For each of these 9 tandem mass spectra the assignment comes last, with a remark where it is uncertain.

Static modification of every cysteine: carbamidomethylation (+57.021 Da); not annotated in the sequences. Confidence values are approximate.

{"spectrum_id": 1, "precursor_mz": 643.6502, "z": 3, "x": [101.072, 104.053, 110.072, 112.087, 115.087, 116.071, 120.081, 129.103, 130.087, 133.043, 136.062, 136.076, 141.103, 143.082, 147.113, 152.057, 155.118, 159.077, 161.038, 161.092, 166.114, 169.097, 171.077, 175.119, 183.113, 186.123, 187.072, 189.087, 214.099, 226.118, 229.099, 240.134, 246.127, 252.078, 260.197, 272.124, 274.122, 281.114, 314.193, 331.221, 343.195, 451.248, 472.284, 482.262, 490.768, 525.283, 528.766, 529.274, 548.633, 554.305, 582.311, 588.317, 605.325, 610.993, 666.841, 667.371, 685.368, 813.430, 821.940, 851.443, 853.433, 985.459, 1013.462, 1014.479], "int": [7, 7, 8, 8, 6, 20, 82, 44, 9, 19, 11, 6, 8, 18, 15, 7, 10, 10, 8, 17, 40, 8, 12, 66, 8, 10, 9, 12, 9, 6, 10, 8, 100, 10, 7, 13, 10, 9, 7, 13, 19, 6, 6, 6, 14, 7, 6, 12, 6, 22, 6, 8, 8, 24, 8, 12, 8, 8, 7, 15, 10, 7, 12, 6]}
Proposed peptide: STTAARPPS(ph)PPTPAADRR
Confidence: 0.85
Calculated monoisotopic mass: 1927.9265 Da | Backbone bonds with an ion: 7 of 17 | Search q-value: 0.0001 | Precursor neutral mass: 1927.929 Da
Interpreted peaks: Imm-R-NH3 at 112.087, a2 at 161.092, y2^2+ at 166.114, b2-H2O at 171.077, y1 at 175.119, b2 at 189.087, int PAA at 240.134, b3-H2O at 272.124, y2-NH3 at 314.193, y2 at 331.221, y6^2+ at 343.195, y9-NH3^2+ at 482.262, y9^2+ at 490.768, y10-H3PO4^2+ at 525.283, b6 at 588.317, parent-H3PO4^3+ at 610.993, y6-H2O at 667.371, b7 at 685.368, y16-H3PO4^2+ at 821.940, b9-H3PO4 at 851.443

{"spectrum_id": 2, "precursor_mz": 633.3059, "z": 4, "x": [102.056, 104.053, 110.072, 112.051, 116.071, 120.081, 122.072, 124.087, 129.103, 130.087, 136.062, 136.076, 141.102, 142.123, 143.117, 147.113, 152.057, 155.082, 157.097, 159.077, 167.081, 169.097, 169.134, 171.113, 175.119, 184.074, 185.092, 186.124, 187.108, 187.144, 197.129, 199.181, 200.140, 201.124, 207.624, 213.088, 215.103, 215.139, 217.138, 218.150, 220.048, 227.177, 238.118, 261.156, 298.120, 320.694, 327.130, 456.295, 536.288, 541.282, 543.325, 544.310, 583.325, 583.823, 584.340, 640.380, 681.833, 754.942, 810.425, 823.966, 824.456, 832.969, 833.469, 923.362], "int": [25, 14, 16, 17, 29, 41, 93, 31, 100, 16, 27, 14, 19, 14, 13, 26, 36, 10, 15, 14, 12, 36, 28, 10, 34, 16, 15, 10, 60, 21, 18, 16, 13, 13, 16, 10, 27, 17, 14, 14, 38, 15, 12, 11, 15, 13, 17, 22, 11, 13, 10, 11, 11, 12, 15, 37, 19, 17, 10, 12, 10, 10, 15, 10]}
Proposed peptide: LTGTS(ph)PMSS(ph)PIRPGYGKPSPLAR
Confidence: 0.60
Next best: LTGTS(ph)PMS(ph)SPIRPGYGKPSPLAR [0.15]; LTGT(ph)SPMSS(ph)PIRPGYGKPSPLAR [0.05]
Precursor neutral mass: 2529.194 Da
Interpreted peaks for the first candidate: Imm-M at 104.053, Imm-Y at 136.076, y1 at 175.119, a2 at 187.144, b2-H2O at 197.129, b2 at 215.139, y6^2+ at 320.694, y4 at 456.295, y5 at 543.325, y6 at 640.380, y14^2+ at 754.942, y16-H3PO4^2+ at 832.969, y16-H3PO4^2+ iso1 at 833.469

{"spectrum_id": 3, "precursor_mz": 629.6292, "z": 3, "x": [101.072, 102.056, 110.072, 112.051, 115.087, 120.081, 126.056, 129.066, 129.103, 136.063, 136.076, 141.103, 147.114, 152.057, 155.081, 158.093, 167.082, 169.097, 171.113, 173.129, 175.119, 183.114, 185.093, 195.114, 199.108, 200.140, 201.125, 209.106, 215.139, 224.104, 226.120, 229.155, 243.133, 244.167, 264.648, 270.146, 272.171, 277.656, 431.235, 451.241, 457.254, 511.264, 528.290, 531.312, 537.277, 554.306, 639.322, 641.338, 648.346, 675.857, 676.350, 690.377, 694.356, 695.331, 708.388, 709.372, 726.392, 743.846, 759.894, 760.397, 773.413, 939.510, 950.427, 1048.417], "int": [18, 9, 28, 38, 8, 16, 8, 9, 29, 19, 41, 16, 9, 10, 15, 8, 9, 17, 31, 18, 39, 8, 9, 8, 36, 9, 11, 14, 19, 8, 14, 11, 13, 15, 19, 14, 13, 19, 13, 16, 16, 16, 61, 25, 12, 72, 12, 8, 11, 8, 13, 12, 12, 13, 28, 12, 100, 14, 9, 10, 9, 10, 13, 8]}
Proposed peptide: IESTHS(ph)AQNLPTPGAQR
Confidence: 0.45
Next best: IES(ph)THSAQNLPTPGAQR [0.30]; IEST(ph)HSAQNLPTPGAQR [0.15]
Precursor neutral mass: 1885.866 Da
Interpreted peaks for the first candidate: Imm-Q at 101.072, Imm-E at 102.056, Imm-H at 110.072, y1-NH3 at 158.093, y1 at 175.119, a2 at 215.139, int PGA at 226.120, b2 at 243.133, y5^2+ at 264.648, y4 at 431.235, y5-NH3 at 511.264, y5 at 528.290, y7-H2O at 708.388, y7-NH3 at 709.372, y7 at 726.392, b9-H3PO4 at 950.427, b9 at 1048.417

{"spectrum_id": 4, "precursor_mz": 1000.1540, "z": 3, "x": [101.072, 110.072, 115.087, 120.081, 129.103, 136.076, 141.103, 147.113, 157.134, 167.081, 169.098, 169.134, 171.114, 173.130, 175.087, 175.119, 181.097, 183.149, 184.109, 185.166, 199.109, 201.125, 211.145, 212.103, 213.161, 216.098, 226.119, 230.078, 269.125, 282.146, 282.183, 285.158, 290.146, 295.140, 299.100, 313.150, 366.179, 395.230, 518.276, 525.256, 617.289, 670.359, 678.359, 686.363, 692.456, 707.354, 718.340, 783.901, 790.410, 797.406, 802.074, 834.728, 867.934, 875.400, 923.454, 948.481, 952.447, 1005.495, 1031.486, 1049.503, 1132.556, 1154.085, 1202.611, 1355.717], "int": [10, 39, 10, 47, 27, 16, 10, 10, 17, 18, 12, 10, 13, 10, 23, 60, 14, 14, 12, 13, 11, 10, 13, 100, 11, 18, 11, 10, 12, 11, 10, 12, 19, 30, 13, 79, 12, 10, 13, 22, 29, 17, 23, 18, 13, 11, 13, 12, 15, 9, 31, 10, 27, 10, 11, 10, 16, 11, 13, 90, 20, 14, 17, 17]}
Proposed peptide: LAPNTPPSLFQPAPSHIT(ph)PPHTPTEDR
Confidence: 0.90
Next best: LAPNTPPSLFQPAPS(ph)HITPPHTPTEDR [0.05]
Calculated monoisotopic mass: 2997.4386 Da | Backbone bonds with an ion: 7 of 26 | Precursor neutral mass: 2997.440 Da
Interpreted peaks for the first candidate: Imm-Q at 101.072, Imm-H at 110.072, Imm-F at 120.081, a2 at 157.134, y1 at 175.119, int PPS at 282.146, b3 at 282.183, y2 at 290.146, int PNT-H2O at 295.140, int PNT at 313.150, int PPSL at 395.230, y9^2+ at 525.256, y5 at 617.289, int PPSLFQ at 670.359, y6 at 718.340, y16-H3PO4^2+ at 867.934, y8 at 952.447, y18-H3PO4^2+ at 1005.495, y9-H2O at 1031.486, y9 at 1049.503, y21-H3PO4^2+ at 1154.085, y22-H3PO4^2+ at 1202.611

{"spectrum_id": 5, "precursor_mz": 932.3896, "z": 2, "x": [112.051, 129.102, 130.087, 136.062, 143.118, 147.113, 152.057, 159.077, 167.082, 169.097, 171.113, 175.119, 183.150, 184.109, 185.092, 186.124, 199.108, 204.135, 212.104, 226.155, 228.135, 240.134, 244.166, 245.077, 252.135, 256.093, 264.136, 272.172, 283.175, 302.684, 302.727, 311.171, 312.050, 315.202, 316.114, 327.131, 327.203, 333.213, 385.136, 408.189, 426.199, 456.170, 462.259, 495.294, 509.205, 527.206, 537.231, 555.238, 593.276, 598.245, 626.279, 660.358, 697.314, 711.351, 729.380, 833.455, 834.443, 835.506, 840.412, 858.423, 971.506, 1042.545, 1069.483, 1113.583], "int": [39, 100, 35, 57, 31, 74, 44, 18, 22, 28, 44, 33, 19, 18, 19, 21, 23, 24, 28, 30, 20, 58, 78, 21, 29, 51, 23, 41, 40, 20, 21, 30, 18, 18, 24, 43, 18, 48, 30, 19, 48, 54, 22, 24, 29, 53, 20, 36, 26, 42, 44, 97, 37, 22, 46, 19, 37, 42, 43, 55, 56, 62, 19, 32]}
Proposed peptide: VAS(ph)ADEAALES(ph)PTESVK
Confidence: 0.99
Calculated monoisotopic mass: 1862.7588 Da | Backbone bonds with an ion: 6 of 16 | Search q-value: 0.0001 | Precursor neutral mass: 1862.765 Da
Interpreted peaks: y1-H2O at 129.102, y1-NH3 at 130.087, a2 at 143.118, y1 at 147.113, b2 at 171.113, b3-H3PO4 at 240.134, b4-H3PO4 at 311.171, y3-H2O at 315.202, int ADE at 316.114, y3 at 333.213, b5-H3PO4 at 426.199, y4 at 462.259, b6-H3PO4 at 555.238, b7-H3PO4 at 626.279, y6 at 660.358, b8-H3PO4 at 697.314, y7-H3PO4 at 729.380, y8-H3PO4 at 858.423, y9-H3PO4 at 971.506, y10-H3PO4 at 1042.545, y9 at 1069.483, y11-H3PO4 at 1113.583

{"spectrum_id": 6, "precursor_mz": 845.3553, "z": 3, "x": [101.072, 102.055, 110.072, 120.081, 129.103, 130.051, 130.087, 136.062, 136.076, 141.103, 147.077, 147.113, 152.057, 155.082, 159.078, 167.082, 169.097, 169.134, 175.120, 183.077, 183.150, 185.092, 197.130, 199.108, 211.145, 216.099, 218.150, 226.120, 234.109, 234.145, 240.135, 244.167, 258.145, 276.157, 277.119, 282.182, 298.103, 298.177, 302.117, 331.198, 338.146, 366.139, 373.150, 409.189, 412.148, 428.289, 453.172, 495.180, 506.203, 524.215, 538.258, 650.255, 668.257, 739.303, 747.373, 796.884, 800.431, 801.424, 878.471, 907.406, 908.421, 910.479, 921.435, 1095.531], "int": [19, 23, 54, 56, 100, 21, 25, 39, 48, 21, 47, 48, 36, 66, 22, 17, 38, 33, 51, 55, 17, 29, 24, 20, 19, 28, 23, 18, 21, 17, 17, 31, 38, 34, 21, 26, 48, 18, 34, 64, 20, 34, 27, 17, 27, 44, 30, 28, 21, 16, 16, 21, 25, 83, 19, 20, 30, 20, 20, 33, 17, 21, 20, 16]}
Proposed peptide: (ac)-ADHSASGAPALS(ph)TNIES(ph)GKFDEK
Confidence: 0.50
Next best: (ac)-ADHSASGAPALST(ph)NIES(ph)GKFDEK [0.35]
Precursor neutral mass: 2533.044 Da
Interpreted peaks for the first candidate: Imm-E at 102.055, Imm-H at 110.072, Imm-F at 120.081, y1-H2O at 129.103, y1-NH3 at 130.087, y1 at 147.113, int ASG at 216.099, int GAP at 226.120, int APA at 240.135, y2-H2O at 258.145, y2 at 276.157, int PAL at 282.182, a3 at 338.146, b3 at 366.139, b4 at 453.172, b5-H2O at 506.203, b5 at 524.215, y4 at 538.258, b7-H2O at 650.255, b7 at 668.257, b8 at 739.303, b10 at 907.406, y8-H3PO4 at 921.435

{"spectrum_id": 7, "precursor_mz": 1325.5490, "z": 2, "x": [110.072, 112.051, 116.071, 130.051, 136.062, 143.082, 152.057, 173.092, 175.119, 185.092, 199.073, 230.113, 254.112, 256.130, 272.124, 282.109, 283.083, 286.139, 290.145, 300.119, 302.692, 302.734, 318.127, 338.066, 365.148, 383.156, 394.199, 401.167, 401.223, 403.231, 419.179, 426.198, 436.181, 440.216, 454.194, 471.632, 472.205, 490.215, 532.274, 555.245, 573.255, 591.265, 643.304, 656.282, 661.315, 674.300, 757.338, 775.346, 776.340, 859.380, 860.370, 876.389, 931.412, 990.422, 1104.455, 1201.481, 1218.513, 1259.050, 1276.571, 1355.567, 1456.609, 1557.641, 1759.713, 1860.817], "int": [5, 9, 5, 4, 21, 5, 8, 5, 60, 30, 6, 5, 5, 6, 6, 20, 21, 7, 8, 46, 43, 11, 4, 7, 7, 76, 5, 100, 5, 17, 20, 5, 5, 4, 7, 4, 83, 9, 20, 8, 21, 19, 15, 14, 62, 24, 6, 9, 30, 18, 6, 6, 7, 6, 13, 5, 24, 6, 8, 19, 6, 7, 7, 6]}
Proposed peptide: (ac)-SSTTATTTTTTTHNNMT(ph)DEELDR
Confidence: 0.99
Calculated monoisotopic mass: 2649.0749 Da | Backbone bonds with an ion: 11 of 22 | Precursor neutral mass: 2649.083 Da
Interpreted peaks: Imm-H at 110.072, b1 at 130.051, int TA at 173.092, y1 at 175.119, b2-H2O at 199.073, y2 at 290.145, b3-H2O at 300.119, b3 at 318.127, b4-H2O at 401.167, y3 at 403.231, b4 at 419.179, b5-H2O at 472.205, b5 at 490.215, y4 at 532.274, b6-H2O at 573.255, b6 at 591.265, y5-H2O at 643.304, y5 at 661.315, b7-H2O at 674.300, b8-H2O at 775.346, y6 at 776.340, y7-H3PO4 at 859.380, b9-H2O at 876.389, y8-H3PO4 at 990.422, y9-H3PO4 at 1104.455, y10-H3PO4 at 1218.513, parent-H3PO4^2+ at 1276.571, y11-H3PO4 at 1355.567, y12-H3PO4 at 1456.609, y13-H3PO4 at 1557.641, y16-H3PO4 at 1860.817

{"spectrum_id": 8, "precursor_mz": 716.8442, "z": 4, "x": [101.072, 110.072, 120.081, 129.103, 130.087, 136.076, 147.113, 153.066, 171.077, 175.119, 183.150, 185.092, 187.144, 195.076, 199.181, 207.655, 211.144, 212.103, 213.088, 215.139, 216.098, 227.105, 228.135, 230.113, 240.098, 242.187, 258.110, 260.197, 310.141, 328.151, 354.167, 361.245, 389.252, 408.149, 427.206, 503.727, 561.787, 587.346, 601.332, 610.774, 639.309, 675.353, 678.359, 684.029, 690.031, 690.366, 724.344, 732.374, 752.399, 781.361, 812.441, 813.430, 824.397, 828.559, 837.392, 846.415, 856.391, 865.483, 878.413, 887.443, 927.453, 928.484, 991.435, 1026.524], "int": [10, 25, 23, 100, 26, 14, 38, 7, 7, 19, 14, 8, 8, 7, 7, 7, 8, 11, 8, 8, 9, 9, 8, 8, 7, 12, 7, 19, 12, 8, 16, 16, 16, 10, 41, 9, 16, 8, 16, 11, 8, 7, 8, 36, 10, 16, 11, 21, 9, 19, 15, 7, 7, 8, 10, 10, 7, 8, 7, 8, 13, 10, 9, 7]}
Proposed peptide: QELANTLLKPS(ph)TSSSHVNEM(ox)PDLTR
Confidence: 0.20
Next best: QELANTLLKPSTS(ph)SSHVNEM(ox)PDLTR [0.20]; QELANTLLKPSTSS(ph)SHVNEM(ox)PDLTR [0.15]; QELANTLLKPSTSSS(ph)HVNEM(ox)PDLTR [0.15]
Precursor neutral mass: 2863.348 Da
Interpreted peaks for the first candidate: a1 at 101.072, Imm-H at 110.072, y1 at 175.119, a2 at 230.113, b2-H2O at 240.098, b2 at 258.110, b3-NH3 at 354.167, y3 at 389.252, y5 at 601.332, b6-H2O at 639.309, b13^2+ at 732.374, b7-H2O at 752.399, b8-H2O at 865.483, y16-H3PO4^2+ at 878.413, y8-CH4SO at 927.453, y9-CH4SO at 1026.524

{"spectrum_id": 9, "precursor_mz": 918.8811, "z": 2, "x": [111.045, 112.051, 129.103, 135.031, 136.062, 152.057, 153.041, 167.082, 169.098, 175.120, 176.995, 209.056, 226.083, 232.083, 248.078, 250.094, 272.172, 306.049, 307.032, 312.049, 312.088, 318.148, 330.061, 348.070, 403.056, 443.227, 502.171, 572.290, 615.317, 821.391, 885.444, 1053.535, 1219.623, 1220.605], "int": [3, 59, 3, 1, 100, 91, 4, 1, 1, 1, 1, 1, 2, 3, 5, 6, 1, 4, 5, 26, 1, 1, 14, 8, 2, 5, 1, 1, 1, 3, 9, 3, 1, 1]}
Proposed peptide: APS(ph)PS(ph)PSPAPPSGSSTPR
Confidence: 0.45
Next best: APS(ph)PSPS(ph)PAPPSGSSTPR [0.35]; APSPS(ph)PS(ph)PAPPSGSSTPR [0.10]
Precursor neutral mass: 1835.748 Da
Interpreted peaks for the first candidate: b2 at 169.098, y1 at 175.120, y2 at 272.172, y9^2+ at 443.227, b5-H3PO4 at 502.171, y9 at 885.444, y11 at 1053.535, y13-H2O at 1219.623, y13-NH3 at 1220.605

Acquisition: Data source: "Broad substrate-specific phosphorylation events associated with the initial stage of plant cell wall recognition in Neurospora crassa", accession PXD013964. Taxonomy: Neurospora crassa. For digestion, trypsin was used. The instrument used was Q Exactive.